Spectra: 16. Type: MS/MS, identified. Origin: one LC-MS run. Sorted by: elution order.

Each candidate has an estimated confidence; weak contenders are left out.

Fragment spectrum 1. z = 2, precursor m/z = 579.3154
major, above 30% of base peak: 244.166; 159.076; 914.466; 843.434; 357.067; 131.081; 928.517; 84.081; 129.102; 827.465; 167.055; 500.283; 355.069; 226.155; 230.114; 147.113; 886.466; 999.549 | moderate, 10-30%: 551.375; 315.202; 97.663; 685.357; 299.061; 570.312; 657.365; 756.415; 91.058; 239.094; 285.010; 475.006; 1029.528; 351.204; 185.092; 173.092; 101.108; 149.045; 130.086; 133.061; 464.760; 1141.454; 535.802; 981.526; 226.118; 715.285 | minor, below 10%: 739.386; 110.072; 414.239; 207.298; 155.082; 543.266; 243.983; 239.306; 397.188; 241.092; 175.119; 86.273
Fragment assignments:
| m/z | ion |
|---|---|
| 147.113 | y1 |
| 244.166 | y2 |
| 315.202 | y3 |
| 827.465 | y8 |
| 414.239 | y8^2 |
| 928.517 | y9 |
| 464.760 | y9^2 |
| 999.549 | y10 |
| 500.283 | y10^2 |
| 535.802 | y11^2 |
| 159.076 | b2 |
| 230.114 | b3 |
| 657.365 | b7 |
| 843.434 | b9 |
| 914.466 | b10 |
| 129.102 | y1-H2O |
| 130.086 | y1-NH3 |
| 226.155 | y2-H2O |
| 131.081 | a2 |
| 570.312 | prec-H2O^2 |
| 155.082 | AT-H2O internal |
| 173.092 | AT internal |
| 84.081 | imm(K-NH3) |
| 101.108 | imm(K) |
Peptide candidates:
1) SAATAVRGEAPK, 99%

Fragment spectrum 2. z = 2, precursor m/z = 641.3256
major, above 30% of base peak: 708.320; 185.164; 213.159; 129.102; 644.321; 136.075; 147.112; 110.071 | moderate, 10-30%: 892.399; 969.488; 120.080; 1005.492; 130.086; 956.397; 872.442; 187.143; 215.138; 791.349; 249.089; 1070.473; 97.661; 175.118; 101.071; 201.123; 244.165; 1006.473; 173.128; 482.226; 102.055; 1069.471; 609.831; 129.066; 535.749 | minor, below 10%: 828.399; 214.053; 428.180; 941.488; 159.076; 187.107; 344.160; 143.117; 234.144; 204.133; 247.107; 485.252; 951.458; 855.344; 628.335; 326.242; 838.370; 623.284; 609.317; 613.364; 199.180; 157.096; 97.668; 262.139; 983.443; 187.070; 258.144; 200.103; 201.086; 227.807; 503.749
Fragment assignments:
| m/z | ion |
|---|---|
| 147.112 | y1 |
| 234.144 | y2 |
| 482.226 | y4 |
| 708.320 | y6 |
| 428.180 | y7^2 |
| 956.397 | y8 |
| 213.159 | b2 |
| 326.242 | b3 |
| 129.102 | y1-H2O |
| 130.086 | y1-NH3 |
| 644.321 | y6-CH4SO |
| 892.399 | y8-CH4SO |
| 1005.492 | y9-CH4SO |
| 185.164 | a2 |
| 102.055 | imm(E) |
Peptide candidates:
1) VIITM[Oxidation]PETM[Oxidation]SK, 99%

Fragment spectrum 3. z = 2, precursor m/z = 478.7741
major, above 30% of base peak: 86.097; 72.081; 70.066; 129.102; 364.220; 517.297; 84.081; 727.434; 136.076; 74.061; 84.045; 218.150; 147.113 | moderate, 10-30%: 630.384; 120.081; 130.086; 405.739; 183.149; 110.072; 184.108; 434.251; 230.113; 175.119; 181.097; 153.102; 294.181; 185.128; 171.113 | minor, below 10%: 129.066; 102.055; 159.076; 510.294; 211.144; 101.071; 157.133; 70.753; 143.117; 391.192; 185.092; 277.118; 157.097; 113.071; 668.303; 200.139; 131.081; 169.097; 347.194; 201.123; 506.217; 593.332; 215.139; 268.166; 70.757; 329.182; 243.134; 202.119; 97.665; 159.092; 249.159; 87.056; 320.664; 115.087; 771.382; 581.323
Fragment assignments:
| m/z | ion |
|---|---|
| 147.113 | y1 |
| 218.150 | y2 |
| 347.194 | y3 |
| 517.297 | y5 |
| 630.384 | y6 |
| 727.434 | y7 |
| 364.220 | y7^2 |
| 129.066 | b2 |
| 230.113 | b3 |
| 129.102 | y1-H2O |
| 130.086 | y1-NH3 |
| 200.139 | y2-H2O |
| 201.123 | y2-NH3 |
| 329.182 | y3-H2O |
| 405.739 | y8-H2O^2 |
| 434.251 | y9-H2O^2 |
| 101.071 | a2 |
| 202.119 | a3 |
| 131.081 | GT-CO internal |
| 143.117 | LG-CO internal |
| 159.076 | GT internal |
| 171.113 | LG internal |
| 183.149 | PL-CO internal |
| 211.144 | PL internal |
| 215.139 | LE-CO internal |
| 243.134 | LE internal |
| 268.166 | PLG internal |
| 510.294 | PLGLE internal |
| 70.066 | imm(P) |
| 74.061 | imm(T) |
| 84.045 | imm(E-H2O) |
| 84.081 | imm(K-NH3) |
| 86.097 | imm(L/I) |
| 102.055 | imm(E) |
Peptide candidates:
1) AGTPLGLEAK, 99%

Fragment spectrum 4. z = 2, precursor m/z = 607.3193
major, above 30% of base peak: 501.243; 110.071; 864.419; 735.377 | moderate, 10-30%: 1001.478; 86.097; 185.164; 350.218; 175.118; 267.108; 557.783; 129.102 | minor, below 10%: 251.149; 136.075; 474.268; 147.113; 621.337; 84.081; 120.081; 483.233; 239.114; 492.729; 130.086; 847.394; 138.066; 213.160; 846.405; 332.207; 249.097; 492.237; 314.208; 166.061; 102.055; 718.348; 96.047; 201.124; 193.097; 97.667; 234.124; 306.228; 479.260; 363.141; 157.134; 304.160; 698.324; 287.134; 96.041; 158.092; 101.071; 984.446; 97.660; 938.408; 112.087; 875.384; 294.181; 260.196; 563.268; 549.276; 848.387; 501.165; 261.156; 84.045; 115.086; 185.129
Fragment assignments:
| m/z | ion |
|---|---|
| 175.118 | y1 |
| 304.160 | y2 |
| 474.268 | y4 |
| 621.337 | y5 |
| 735.377 | y6 |
| 864.419 | y7 |
| 1001.478 | y8 |
| 501.243 | y8^2 |
| 557.783 | y9^2 |
| 213.160 | b2 |
| 350.218 | b3 |
| 479.260 | b4 |
| 158.092 | y1-NH3 |
| 287.134 | y2-NH3 |
| 718.348 | y6-NH3 |
| 846.405 | y7-H2O |
| 847.394 | y7-NH3 |
| 984.446 | y8-NH3 |
| 492.237 | y8-H2O^2 |
| 492.729 | y8-NH3^2 |
| 549.276 | y9-NH3^2 |
| 332.207 | b3-H2O |
| 185.164 | a2 |
| 239.114 | HE-CO internal |
| 249.097 | HE-H2O internal |
| 251.149 | LH internal |
| 267.108 | HE internal |
| 84.045 | imm(E-H2O) |
| 86.097 | imm(L/I) |
| 102.055 | imm(E) |
| 110.071 | imm(H) |
| 112.087 | imm(R-NH3) |
| 120.081 | imm(F) |
Peptide candidates:
1) VLHENFGIER, 99%

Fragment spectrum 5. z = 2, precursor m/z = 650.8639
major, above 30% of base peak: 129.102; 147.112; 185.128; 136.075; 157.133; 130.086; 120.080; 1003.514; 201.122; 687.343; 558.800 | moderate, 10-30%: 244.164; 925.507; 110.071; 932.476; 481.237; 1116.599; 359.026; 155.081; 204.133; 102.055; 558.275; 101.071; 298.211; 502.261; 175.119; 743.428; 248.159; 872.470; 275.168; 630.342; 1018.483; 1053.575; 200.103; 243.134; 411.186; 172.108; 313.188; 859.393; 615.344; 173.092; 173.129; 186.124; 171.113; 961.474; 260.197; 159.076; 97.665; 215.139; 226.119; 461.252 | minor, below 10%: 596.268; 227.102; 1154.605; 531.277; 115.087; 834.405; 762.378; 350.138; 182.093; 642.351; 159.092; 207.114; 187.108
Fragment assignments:
| m/z | ion |
|---|---|
| 147.112 | y1 |
| 248.159 | y2 |
| 762.378 | y6 |
| 932.476 | y8 |
| 1003.514 | y9 |
| 502.261 | y9^2 |
| 1116.599 | y10 |
| 558.800 | y10^2 |
| 615.344 | y11^2 |
| 185.128 | b2 |
| 298.211 | b3 |
| 925.507 | b9 |
| 1154.605 | b11 |
| 129.102 | y1-H2O |
| 130.086 | y1-NH3 |
| 157.133 | a2 |
| 642.351 | prec-NH3^2 |
| 101.071 | imm(Q) |
Peptide candidates:
1) ALLAGLRDDQTK, 99%

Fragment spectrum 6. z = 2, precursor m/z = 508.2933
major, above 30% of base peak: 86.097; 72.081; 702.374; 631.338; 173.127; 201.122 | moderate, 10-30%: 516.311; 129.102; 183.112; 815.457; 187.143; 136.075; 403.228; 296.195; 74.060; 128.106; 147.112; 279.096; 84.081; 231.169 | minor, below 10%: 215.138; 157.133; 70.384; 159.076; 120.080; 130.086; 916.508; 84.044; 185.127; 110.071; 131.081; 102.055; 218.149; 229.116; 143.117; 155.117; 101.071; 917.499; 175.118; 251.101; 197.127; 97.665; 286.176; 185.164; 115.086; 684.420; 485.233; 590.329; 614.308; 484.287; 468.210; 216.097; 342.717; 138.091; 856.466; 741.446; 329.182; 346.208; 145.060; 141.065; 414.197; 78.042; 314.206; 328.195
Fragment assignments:
| m/z | ion |
|---|---|
| 147.112 | y1 |
| 218.149 | y2 |
| 346.208 | y3 |
| 403.228 | y4 |
| 516.311 | y5 |
| 631.338 | y6 |
| 702.374 | y7 |
| 815.457 | y8 |
| 916.508 | y9 |
| 201.122 | b2 |
| 314.206 | b3 |
| 129.102 | y1-H2O |
| 130.086 | y1-NH3 |
| 328.195 | y3-H2O |
| 329.182 | y3-NH3 |
| 614.308 | y6-NH3 |
| 183.112 | b2-H2O |
| 296.195 | b3-H2O |
| 173.127 | a2 |
| 157.133 | LA-CO internal |
| 185.127 | LA internal |
| 187.143 | TL-CO internal |
| 197.127 | TL-H2O internal |
| 215.138 | TL internal |
| 229.116 | DL internal |
| 286.176 | TLA internal |
| 414.197 | DLGQ internal |
| 72.081 | imm(V) |
| 74.060 | imm(T) |
| 84.044 | imm(Q-NH3) |
| 84.081 | imm(K-NH3) |
| 86.097 | imm(L/I) |
| 101.071 | imm(Q) |
Peptide candidates:
1) VTLADLGQAK, 99%

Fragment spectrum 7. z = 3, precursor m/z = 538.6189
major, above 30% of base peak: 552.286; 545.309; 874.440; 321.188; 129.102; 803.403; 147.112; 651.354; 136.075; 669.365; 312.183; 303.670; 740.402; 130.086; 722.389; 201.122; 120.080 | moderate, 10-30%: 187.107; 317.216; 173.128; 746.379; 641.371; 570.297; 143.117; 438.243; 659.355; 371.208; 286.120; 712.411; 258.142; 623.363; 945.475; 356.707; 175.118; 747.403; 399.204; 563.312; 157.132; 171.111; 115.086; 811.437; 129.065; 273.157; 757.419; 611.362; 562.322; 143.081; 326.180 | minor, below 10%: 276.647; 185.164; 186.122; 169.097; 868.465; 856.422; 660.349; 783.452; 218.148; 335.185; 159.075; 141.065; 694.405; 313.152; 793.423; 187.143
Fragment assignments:
| m/z | ion |
|---|---|
| 147.112 | y1 |
| 317.216 | y3 |
| 545.309 | y5 |
| 273.157 | y5^2 |
| 659.355 | y6 |
| 746.379 | y7 |
| 803.403 | y8 |
| 874.440 | y9 |
| 945.475 | y10 |
| 570.297 | b5 |
| 669.365 | b6 |
| 335.185 | b6^2 |
| 740.402 | b7 |
| 811.437 | b8 |
| 868.465 | b9 |
| 129.102 | y1-H2O |
| 130.086 | y1-NH3 |
| 856.422 | y9-H2O |
| 438.243 | b4-H2O |
| 552.286 | b5-H2O |
| 276.647 | b5-H2O^2 |
| 651.354 | b6-H2O |
| 326.180 | b6-H2O^2 |
| 722.389 | b7-H2O |
| 793.423 | b8-H2O |
| 159.075 | a2 |
| 641.371 | a6 |
| 712.411 | a7 |
| 115.086 | AA-CO internal |
| 129.065 | AG internal |
| 143.081 | AA internal |
| 143.117 | GL-CO internal |
| 171.111 | GL internal |
| 286.120 | PMG internal |
| 399.204 | PMGI internal |
Peptide candidates:
1) EGLRNVAAGSNPMGIK, 99%

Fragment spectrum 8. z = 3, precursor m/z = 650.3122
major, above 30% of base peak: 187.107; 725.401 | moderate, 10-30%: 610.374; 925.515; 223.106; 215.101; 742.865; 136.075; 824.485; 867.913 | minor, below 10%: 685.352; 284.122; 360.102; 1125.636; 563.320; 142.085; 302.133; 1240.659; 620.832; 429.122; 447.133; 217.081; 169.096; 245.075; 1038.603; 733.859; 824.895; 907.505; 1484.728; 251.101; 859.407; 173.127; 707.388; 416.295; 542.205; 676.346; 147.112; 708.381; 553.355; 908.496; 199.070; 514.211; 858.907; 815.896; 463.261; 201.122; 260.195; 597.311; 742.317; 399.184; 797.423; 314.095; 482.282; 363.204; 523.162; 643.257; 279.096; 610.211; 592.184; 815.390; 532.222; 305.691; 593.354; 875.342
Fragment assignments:
| m/z | ion |
|---|---|
| 147.112 | y1 |
| 260.195 | y2 |
| 416.295 | y3 |
| 553.355 | y4 |
| 610.374 | y5 |
| 305.691 | y5^2 |
| 725.401 | y6 |
| 363.204 | y6^2 |
| 925.515 | y8 |
| 463.261 | y8^2 |
| 1038.603 | y9 |
| 1125.636 | y10 |
| 563.320 | y10^2 |
| 1240.659 | y11 |
| 620.832 | y11^2 |
| 685.352 | y12^2 |
| 1484.728 | y13 |
| 742.865 | y13^2 |
| 867.913 | y15^2 |
| 215.101 | b2 |
| 302.133 | b3 |
| 593.354 | y5-NH3 |
| 707.388 | y6-H2O |
| 708.381 | y6-NH3 |
| 907.505 | y8-H2O |
| 908.496 | y8-NH3 |
| 676.346 | y12-H2O^2 |
| 733.859 | y13-H2O^2 |
| 815.390 | y14-H2O^2 |
| 858.907 | y15-H2O^2 |
| 859.407 | y15-NH3^2 |
| 284.122 | b3-H2O |
| 187.107 | a2 |
| 173.127 | SI-CO internal |
| 201.122 | SI internal |
| 217.081 | DE-CO internal |
| 223.106 | SY-CO internal |
| 245.075 | DE internal |
| 251.101 | SY internal |
| 279.096 | YD internal |
| 360.102 | DED internal |
| 447.133 | DEDS internal |
| 523.162 | YDED internal |
| 136.075 | imm(Y) |
| 815.896 | y14-H2O^2+i |
Peptide candidates:
1) DVSYDEDSITVDGHRIK, 99%

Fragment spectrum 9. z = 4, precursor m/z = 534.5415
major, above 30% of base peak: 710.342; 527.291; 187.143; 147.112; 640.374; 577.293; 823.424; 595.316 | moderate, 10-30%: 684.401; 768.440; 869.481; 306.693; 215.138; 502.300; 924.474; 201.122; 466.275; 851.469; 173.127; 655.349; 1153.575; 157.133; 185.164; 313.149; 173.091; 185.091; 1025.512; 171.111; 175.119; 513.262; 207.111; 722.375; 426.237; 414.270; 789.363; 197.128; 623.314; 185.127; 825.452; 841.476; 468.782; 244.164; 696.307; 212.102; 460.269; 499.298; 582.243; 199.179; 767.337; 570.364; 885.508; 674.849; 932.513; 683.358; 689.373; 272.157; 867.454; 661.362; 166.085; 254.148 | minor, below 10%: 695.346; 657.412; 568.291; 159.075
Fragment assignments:
| m/z | ion |
|---|---|
| 147.112 | y1 |
| 466.275 | y3 |
| 595.316 | y4 |
| 710.342 | y5 |
| 823.424 | y6 |
| 924.474 | y7 |
| 1025.512 | y8 |
| 513.262 | y8^2 |
| 1153.575 | y10 |
| 577.293 | y10^2 |
| 185.127 | b2 |
| 527.291 | b5 |
| 640.374 | b6 |
| 869.481 | b8 |
| 568.291 | y10-H2O^2 |
| 851.469 | b8-H2O |
| 426.237 | b8-H2O^2 |
| 157.133 | a2 |
| 499.298 | a5 |
| 171.111 | IG internal |
| 173.091 | AT internal |
| 187.143 | TI-CO internal |
| 197.128 | TI-H2O internal |
| 215.138 | TI internal |
| 254.148 | TIG-H2O internal |
| 272.157 | TIG internal |
Peptide candidates:
1) LARGELQTIGATTLDEYRK, 99%

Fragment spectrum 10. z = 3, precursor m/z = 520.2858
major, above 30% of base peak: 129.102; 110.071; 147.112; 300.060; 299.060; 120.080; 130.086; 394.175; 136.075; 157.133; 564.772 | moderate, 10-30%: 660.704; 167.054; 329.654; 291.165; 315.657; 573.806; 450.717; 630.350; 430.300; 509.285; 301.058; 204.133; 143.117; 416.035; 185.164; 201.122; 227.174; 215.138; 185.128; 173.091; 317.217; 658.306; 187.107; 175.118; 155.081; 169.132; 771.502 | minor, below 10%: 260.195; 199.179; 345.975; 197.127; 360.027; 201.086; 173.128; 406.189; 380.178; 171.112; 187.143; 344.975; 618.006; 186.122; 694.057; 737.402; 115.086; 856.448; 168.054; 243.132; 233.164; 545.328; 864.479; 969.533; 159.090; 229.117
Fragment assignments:
| m/z | ion |
|---|---|
| 147.112 | y1 |
| 204.133 | y2 |
| 291.165 | y3 |
| 406.189 | y4 |
| 509.285 | y9^2 |
| 573.806 | y10^2 |
| 630.350 | y11^2 |
| 201.086 | b2 |
| 129.102 | y1-H2O |
| 130.086 | y1-NH3 |
| 186.122 | y2-H2O |
| 187.107 | y2-NH3 |
| 315.657 | y6-NH3^2 |
| 173.091 | a2 |
Peptide candidates:
1) EAVLETIRQLDSGK, 99%

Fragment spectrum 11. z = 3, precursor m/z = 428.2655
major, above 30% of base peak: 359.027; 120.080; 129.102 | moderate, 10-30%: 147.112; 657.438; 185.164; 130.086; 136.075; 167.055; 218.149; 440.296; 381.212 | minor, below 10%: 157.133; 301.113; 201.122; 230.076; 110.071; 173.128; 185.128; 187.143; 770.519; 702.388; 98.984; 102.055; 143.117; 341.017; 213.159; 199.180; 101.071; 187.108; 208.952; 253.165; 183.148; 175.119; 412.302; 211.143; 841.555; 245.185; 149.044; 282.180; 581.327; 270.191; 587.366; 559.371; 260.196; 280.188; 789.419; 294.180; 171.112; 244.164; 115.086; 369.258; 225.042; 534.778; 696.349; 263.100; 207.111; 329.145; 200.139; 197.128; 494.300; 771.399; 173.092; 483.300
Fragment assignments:
| m/z | ion |
|---|---|
| 147.112 | y1 |
| 260.196 | y2 |
| 657.438 | y6 |
| 770.519 | y7 |
| 841.555 | y8 |
| 129.102 | y1-H2O |
| 130.086 | y1-NH3 |
| 200.139 | y3-NH3^2 |
| 102.055 | imm(E) |
Peptide candidates:
1) VVNEAIGALRIK, 90%

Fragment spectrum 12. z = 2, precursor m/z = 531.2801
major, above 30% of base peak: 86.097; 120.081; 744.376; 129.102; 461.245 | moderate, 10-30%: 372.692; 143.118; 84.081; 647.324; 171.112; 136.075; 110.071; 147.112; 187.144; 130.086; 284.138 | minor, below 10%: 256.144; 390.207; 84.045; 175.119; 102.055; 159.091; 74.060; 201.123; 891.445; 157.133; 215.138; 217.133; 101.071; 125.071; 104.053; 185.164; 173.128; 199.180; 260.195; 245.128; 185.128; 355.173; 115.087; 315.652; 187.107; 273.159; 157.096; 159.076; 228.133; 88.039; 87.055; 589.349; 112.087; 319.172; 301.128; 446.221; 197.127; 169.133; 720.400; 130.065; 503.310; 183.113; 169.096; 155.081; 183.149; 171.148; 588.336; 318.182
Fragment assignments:
| m/z | ion |
|---|---|
| 175.119 | y1 |
| 319.172 | y3 |
| 390.207 | y4 |
| 461.245 | y5 |
| 647.324 | y6 |
| 744.376 | y7 |
| 372.692 | y7^2 |
| 891.445 | y8 |
| 446.221 | y8^2 |
| 171.112 | b2 |
| 318.182 | b3 |
| 315.652 | y6-NH3^2 |
| 143.118 | a2 |
| 159.076 | AS internal |
| 217.133 | FP-CO internal |
| 245.128 | FP internal |
| 256.144 | PW-CO internal |
| 284.138 | PW internal |
| 355.173 | PWA internal |
| 112.087 | imm(R-NH3) |
| 120.081 | imm(F) |
| 159.091 | imm(W) |
Peptide candidates:
1) AVFPWAASGR, 99%

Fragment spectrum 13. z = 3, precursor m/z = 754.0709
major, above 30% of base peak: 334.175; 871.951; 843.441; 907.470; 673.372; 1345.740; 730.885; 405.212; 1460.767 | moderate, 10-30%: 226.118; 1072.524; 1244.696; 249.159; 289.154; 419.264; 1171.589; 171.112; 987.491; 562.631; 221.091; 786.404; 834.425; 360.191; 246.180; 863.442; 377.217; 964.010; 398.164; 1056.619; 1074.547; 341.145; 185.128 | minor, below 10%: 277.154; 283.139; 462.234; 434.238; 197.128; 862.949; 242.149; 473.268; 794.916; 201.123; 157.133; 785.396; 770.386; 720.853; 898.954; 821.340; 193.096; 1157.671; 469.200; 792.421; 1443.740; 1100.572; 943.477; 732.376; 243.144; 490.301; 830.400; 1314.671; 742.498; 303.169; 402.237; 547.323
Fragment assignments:
| m/z | ion |
|---|---|
| 246.180 | y2 |
| 1056.619 | y9 |
| 1244.696 | y11 |
| 1345.740 | y12 |
| 673.372 | y12^2 |
| 1460.767 | y13 |
| 730.885 | y13^2 |
| 794.916 | y14^2 |
| 843.441 | y15^2 |
| 871.951 | y16^2 |
| 907.470 | y17^2 |
| 964.010 | y18^2 |
| 171.112 | b2 |
| 334.175 | b3 |
| 1443.740 | y13-NH3 |
| 786.404 | y14-NH3^2 |
| 862.949 | y16-H2O^2 |
| 863.442 | y16-NH3^2 |
| 898.954 | y17-NH3^2 |
| 157.133 | LA-CO internal |
| 185.128 | LA internal |
| 193.096 | GY-CO internal |
| 221.091 | GY internal |
| 226.118 | PQ internal |
| 242.149 | LAG internal |
| 249.159 | YL-CO internal |
| 277.154 | YL internal |
| 283.139 | GPQ internal |
| 341.145 | PQD internal |
| 398.164 | GPQD internal |
| 405.212 | GYLA internal |
Peptide candidates:
1) IGYLAGPQDTSTGQERLNLVK, 99%

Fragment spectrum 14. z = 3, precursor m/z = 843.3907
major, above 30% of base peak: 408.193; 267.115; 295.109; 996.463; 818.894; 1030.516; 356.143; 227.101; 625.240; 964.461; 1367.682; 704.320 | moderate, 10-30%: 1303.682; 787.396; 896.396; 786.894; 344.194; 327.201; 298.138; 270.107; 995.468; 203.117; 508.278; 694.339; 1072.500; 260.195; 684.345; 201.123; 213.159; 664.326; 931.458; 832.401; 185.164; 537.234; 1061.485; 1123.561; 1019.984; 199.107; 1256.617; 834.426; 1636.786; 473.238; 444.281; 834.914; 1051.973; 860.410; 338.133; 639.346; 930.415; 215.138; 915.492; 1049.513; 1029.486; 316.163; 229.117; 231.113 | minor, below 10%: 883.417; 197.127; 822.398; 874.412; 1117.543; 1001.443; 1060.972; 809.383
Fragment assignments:
| m/z | ion |
|---|---|
| 260.195 | y2 |
| 508.278 | y4 |
| 694.339 | y6 |
| 896.396 | y8 |
| 995.468 | y9 |
| 1123.561 | y10 |
| 1367.682 | y12 |
| 684.345 | y12^2 |
| 1636.786 | y15 |
| 818.894 | y15^2 |
| 883.417 | y16^2 |
| 996.463 | y18^2 |
| 1060.972 | y19^2 |
| 295.109 | b2 |
| 408.193 | b3 |
| 537.234 | b4 |
| 444.281 | y4-CH4SO |
| 832.401 | y8-CH4SO |
| 1303.682 | y12-CH4SO |
| 786.894 | y15-CH4SO^2 |
| 874.412 | y16-H2O^2 |
| 964.461 | y18-CH4SO^2 |
| 1051.973 | y19-H2O^2 |
| 231.113 | b2-CH4SO |
| 344.194 | b3-CH4SO |
| 473.238 | b4-CH4SO |
| 267.115 | a2 |
| 199.107 | EP-CO internal |
| 227.101 | EP internal |
| 270.107 | PGD internal |
| 338.133 | EPE-H2O internal |
| 356.143 | EPE internal |
| 625.240 | PEEPGD internal |
| 787.396 | y15-CH4SO^2+i |
Peptide candidates:
1) M[Oxidation]FIEPEEPGDPFKVSDADTM[Oxidation]LK, 99%

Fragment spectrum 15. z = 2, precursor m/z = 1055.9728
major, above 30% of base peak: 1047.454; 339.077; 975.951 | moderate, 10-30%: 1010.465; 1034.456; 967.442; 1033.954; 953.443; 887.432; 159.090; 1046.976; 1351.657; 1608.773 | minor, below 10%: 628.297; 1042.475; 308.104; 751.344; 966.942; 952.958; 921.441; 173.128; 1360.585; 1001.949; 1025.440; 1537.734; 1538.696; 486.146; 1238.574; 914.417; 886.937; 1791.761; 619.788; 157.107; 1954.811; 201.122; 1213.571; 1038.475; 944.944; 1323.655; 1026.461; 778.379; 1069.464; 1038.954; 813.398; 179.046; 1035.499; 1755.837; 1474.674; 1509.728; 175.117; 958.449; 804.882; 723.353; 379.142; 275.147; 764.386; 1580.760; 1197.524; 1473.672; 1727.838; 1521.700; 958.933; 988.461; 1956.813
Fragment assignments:
| m/z | ion |
|---|---|
| 179.046 | y1 |
| 339.077 | y2 |
| 486.146 | y3 |
| 1069.464 | y8 |
| 1197.524 | y9 |
| 1360.585 | y10 |
| 1473.672 | y11 |
| 1791.761 | y14 |
| 1954.811 | y15 |
| 751.344 | b6 |
| 914.417 | b7 |
| 1042.475 | b8 |
| 628.297 | b10^2 |
| 813.398 | b13^2 |
| 886.937 | b14^2 |
| 966.942 | b15^2 |
| 1025.440 | b8-NH3 |
| 1238.574 | b10-NH3 |
| 619.788 | b10-NH3^2 |
| 1351.657 | b11-NH3 |
| 1537.734 | b12-NH3 |
| 1608.773 | b13-NH3 |
| 804.882 | b13-NH3^2 |
| 1755.837 | b14-NH3 |
| 958.449 | b15-NH3^2 |
| 723.353 | a6 |
| 1046.976 | prec-H2O^2 |
| 1047.454 | prec-NH3^2 |
| 308.104 | FC[Carbamidomethyl] internal |
| 379.142 | AFC[Carbamidomethyl] internal |
| 159.090 | imm(W) |
| 887.432 | b14^2+i |
| 967.442 | b15^2+i |
| 1474.674 | y11+i |
Peptide candidates:
1) RYGTC[Carbamidomethyl]IYQGRLWAFC[Carbamidomethyl]C[Carbamidomethyl], 99%

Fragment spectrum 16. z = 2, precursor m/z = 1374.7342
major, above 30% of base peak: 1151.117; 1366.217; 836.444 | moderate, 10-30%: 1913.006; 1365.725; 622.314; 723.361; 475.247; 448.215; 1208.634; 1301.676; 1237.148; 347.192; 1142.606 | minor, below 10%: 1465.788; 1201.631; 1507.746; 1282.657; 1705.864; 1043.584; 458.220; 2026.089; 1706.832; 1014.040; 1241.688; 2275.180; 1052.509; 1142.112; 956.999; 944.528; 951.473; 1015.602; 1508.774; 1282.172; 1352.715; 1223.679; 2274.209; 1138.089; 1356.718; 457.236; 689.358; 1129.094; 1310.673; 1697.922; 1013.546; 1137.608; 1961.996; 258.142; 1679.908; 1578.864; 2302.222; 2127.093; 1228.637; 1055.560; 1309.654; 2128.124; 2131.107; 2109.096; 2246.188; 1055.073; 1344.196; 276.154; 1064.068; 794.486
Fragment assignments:
| m/z | ion |
|---|---|
| 276.154 | y2 |
| 347.192 | y3 |
| 475.247 | y4 |
| 622.314 | y5 |
| 723.361 | y6 |
| 836.444 | y7 |
| 951.473 | y8 |
| 1052.509 | y9 |
| 1309.654 | y12 |
| 1507.746 | y14 |
| 1705.864 | y16 |
| 2131.107 | y20 |
| 1151.117 | y22^2 |
| 1208.634 | y23^2 |
| 1282.172 | y24^2 |
| 448.215 | b4 |
| 689.358 | b7 |
| 944.528 | b9 |
| 1043.584 | b10 |
| 1241.688 | b12 |
| 1913.006 | b19 |
| 956.999 | b19^2 |
| 2026.089 | b20 |
| 1013.546 | b20^2 |
| 2127.093 | b21 |
| 1064.068 | b21^2 |
| 2274.209 | b22 |
| 1137.608 | b22^2 |
| 1201.631 | b23^2 |
| 1237.148 | b24^2 |
| 1301.676 | b25^2 |
| 258.142 | y2-H2O |
| 457.236 | y4-H2O |
| 458.220 | y4-NH3 |
| 1142.112 | y22-H2O^2 |
| 1142.606 | y22-NH3^2 |
| 1223.679 | b12-H2O |
| 1679.908 | b17-NH3 |
| 2109.096 | b21-H2O |
| 1055.073 | b21-H2O^2 |
| 1055.560 | b21-NH3^2 |
| 1129.094 | b22-NH3^2 |
| 1228.637 | b24-NH3^2 |
| 1015.602 | a10 |
| 1365.725 | prec-H2O^2 |
| 1366.217 | prec-NH3^2 |
| 1014.040 | b20^2+i |
Peptide candidates:
1) GKFDGLAVRVPTPTGSLTDLTFQAEK, 99%

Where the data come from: Sample details: organism: Homo sapiens; material: dental calculus (archaeological). Proteolytic enzyme: trypsin. How were the spectra acquired? On Q Exactive Plus, using HCD.